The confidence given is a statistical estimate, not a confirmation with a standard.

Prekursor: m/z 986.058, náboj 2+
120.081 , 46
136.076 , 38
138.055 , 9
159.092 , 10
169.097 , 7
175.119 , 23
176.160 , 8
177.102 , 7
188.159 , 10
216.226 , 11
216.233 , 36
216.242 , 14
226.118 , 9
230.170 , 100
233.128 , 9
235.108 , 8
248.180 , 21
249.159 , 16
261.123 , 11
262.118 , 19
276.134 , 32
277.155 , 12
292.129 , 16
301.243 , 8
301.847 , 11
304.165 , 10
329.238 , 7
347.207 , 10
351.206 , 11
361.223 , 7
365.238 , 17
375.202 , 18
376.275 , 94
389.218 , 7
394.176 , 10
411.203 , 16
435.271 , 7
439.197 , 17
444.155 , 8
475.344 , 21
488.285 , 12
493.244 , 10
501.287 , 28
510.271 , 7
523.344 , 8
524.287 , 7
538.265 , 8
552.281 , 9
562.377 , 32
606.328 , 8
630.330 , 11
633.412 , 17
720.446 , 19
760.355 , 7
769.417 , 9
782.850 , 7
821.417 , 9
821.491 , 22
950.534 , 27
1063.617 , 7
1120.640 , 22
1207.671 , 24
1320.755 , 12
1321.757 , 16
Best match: IYAGFVLSGIETSASVK[TMT6plex] [near certain, 99%]
Molecular formula: C88[13C]4H148N19[15N]O27
Calculated mass: 1970.0927 Da
Explained intensity: 58%
Source protein: Hemocyanin type 2 (A0A7R6MNQ8)
Observed mass: 1970.101 Da
Order not shown by the fragments: I1-Y2, A3-F5
Fragment ions: cleaved tag at 230.17, y1 at 376.28, imm. F at 120.08, imm. Y at 136.08, internal AGF at 276.13, y3 at 562.38, y7 at 950.53, y10 at 1207.67, y6 at 821.49, y9 at 1120.64, y2 at 475.34, y5 at 720.45, internal AGFV at 375.20, y4 at 633.41, internal YAGF at 439.20, a2 at 249.16, internal YAG at 292.13, y11 isotope at 1321.76, b2 at 277.16, y11 at 1320.76, internal GFV at 304.17, b5 at 552.28, y8 at 1063.62, a5 at 524.29

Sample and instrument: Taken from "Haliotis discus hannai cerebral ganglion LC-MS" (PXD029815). The sample originates from Haliotis discus hannai. Conditions of this sample: run type: fraction series; material: cerebral ganglion; time of day: 00:00 (group D) and 12:00 (group L) mixed in TMT set. The digestion used trypsin. Mass spectrometer LTQ FT, fragmentation HCD.